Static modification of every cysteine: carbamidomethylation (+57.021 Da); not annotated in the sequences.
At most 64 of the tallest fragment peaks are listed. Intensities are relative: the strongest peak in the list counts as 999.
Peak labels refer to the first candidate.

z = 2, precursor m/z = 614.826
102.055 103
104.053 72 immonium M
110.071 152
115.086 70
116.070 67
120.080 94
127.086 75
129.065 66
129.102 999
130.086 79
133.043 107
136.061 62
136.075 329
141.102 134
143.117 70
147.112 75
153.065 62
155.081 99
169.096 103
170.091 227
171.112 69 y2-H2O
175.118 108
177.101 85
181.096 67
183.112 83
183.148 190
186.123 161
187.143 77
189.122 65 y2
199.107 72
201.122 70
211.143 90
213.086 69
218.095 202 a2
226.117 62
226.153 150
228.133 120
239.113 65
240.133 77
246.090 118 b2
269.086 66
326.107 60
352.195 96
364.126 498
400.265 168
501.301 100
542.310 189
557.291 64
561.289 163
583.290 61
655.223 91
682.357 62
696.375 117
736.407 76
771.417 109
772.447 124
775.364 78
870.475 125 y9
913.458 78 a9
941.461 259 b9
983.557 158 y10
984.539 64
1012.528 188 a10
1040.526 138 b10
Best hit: NMIGRTPGNVVA (fair)
Precursor neutral mass: 1227.637 Da

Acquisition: The sample was taken from Bacillus subtilis subsp. subtilis str. 168. The peptides come from proteins digested with trypsin. Fragmented using HCD.